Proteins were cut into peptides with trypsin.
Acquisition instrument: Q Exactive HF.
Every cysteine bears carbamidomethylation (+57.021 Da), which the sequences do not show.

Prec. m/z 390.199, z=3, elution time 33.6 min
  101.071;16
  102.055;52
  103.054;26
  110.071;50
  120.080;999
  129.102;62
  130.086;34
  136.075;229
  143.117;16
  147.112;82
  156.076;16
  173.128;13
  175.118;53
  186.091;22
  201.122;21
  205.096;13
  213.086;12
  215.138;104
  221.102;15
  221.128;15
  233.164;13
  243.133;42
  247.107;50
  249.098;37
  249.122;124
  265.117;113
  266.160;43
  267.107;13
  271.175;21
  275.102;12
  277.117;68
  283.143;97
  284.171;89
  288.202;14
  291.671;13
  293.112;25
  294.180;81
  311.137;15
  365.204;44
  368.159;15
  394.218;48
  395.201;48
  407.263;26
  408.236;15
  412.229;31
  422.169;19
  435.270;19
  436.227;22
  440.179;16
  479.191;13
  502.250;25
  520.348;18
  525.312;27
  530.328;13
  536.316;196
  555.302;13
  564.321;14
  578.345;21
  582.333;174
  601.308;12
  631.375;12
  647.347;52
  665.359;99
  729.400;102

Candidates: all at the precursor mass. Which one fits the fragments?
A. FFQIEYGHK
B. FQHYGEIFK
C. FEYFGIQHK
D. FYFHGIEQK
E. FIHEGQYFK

Answer: C (FEYFGIQHK).

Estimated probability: 0.99
Annotated peaks: 101.071 (imm. Q) | 102.055 (imm. E) | 110.071 (imm. H) | 120.080 (imm. F) | 129.102 (y1-H2O) | 130.086 (y1-NH3) | 136.075 (imm. Y) | 147.112 (y1) | 205.096 (int FG) | 249.122 (a2) | 265.117 (int EY-CO) | 266.160 (y2-H2O) | 275.102 (int EY-H2O) | 277.117 (b2) | 283.143 (int YF-CO) | 284.171 (y2) | 291.671 (y5^2) | 293.112 (int EY) | 311.137 (int YF) | 365.204 (y6^2) | 368.159 (int YFG) | 394.218 (y3-H2O) | 395.201 (y3-NH3) | 412.229 (y3) | 422.169 (b3-H2O) | 436.227 (int GIQH) | 440.179 (b3) | 502.250 (y8-H2O^2) | 525.312 (y4) | 582.333 (y5) | 729.400 (y6)